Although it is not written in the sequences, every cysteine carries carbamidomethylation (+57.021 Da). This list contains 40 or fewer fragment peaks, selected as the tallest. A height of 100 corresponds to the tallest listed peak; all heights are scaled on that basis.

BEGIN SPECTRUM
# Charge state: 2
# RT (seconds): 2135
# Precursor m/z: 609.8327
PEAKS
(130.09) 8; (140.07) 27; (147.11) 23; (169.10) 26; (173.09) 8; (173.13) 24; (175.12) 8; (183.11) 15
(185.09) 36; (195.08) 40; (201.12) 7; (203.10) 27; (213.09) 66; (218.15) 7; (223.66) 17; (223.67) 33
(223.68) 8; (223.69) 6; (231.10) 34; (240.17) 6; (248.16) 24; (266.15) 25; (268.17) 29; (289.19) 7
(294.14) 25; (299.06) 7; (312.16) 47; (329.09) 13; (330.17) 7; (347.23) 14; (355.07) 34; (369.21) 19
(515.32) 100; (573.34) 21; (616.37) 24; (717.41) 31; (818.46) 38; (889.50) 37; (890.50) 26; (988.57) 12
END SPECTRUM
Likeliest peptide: ETVATTTPAVTK
How sure: high
Mods: none
Formula: C52H91N13O20
Calculated monoisotopic mass: 1217.6503 Da
Mass error: +0.4 ppm
Matched intensity: 64%
Backbone bonds with an ion: 9 of 11
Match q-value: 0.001
Protein's organism: Cajanus cajan
Neutral mass: 1217.651 Da
Termini: one end was not made by the enzyme
Order not fixed by the main ion series: E1-T2, P8-A9
Explained peaks:
| m/z | ion |
|---|---|
| 147.11 | y1 |
| 248.16 | y2 |
| 347.23 | y3 |
| 515.32 | y5 |
| 616.37 | y6 |
| 717.41 | y7 |
| 818.46 | y8 |
| 889.50 | y9 |
| 988.57 | y10 |
| 231.10 | b2 |
| 330.17 | b3 |
| 130.09 | y1-NH3 |
| 213.09 | b2-H2O |
| 312.16 | b3-H2O |
| 203.10 | a2 |
| 169.10 | internal PA |
| 173.09 | internal AT |
| 173.13 | internal TV-CO |
| 183.11 | internal TV-H2O |
| 201.12 | internal TV |
| 268.17 | internal PAV |
| 369.21 | internal TPAV |

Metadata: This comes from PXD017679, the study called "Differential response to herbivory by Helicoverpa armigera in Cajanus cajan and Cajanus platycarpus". Material from Cajanus cajan was analysed. Conditions of this sample: material: leaf. Proteins were proteolysed with trypsin. Measured on Q Exactive HF.